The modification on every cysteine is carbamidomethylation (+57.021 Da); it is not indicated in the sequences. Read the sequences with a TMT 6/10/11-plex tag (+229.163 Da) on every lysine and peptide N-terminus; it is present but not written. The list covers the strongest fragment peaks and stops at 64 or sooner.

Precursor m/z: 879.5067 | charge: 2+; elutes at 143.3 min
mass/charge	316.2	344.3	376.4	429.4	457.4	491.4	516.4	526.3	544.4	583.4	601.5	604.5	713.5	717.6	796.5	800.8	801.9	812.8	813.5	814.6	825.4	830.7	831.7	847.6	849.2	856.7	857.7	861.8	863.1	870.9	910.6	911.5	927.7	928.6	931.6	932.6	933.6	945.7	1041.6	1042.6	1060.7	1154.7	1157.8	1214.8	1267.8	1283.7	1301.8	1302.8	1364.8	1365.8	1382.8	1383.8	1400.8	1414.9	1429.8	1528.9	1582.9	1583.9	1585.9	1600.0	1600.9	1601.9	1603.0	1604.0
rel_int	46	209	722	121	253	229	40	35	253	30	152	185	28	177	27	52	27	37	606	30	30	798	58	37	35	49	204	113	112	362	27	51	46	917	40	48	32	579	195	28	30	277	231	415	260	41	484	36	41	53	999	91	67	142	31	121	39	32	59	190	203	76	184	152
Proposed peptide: NLSGPDDLLIDK, secure
Modified residues: only the fixed ones | Elemental formula: C72[13C]8H134N16[15N]2O25 | Monoisotopic mass: 1756.9977 Da | Precursor mass error: +0.7 ppm | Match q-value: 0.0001 | Organism: Homo sapiens | Measured neutral mass: 1756.999 Da | Stretches of unproven order: none
Annotated peaks:
316.2	a1
344.3	b1
376.4	y1
429.4	a2
457.4	b2
491.4	y2
516.4	a3
526.3	b3-H2O
544.4	b3
583.4	b4-H2O
601.5	b4
604.5	y3
717.6	y4
796.5	b6-NH3
812.8	y5-H2O
813.5	b6
814.6	b6 isotope
830.7	y5
831.7	y5 isotope
870.9	precursor-H2O 2+
910.6	b7-H2O
911.5	b7-NH3
927.7	y6-H2O
928.6	b7
945.7	y6
1041.6	b8
1060.7	y7
1154.7	b9
1157.8	y8
1214.8	y9
1267.8	b10
1283.7	y10-H2O
1301.8	y10
1302.8	y10 isotope
1364.8	b11-H2O
1365.8	b11-NH3
1382.8	b11
1383.8	b11 isotope
1414.9	y11

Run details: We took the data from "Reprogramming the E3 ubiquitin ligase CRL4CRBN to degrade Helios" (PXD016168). Species sampled: Homo sapiens. Sample details: run type: fraction series; strain: Jurkat; material: cells; health: T-cell acute lymphoblastic leukemia cell line; time: 4 hours; tmt channels: vehicle (DMSO) x3, ALV1 1 µM, ALV2 1 µM; fraction: 14. For digestion, trypsin was used. Mass spectrometer: Orbitrap Fusion Lumos. Fragmentation method: CID. Expect fragment mass errors of up to 0.5 m/z.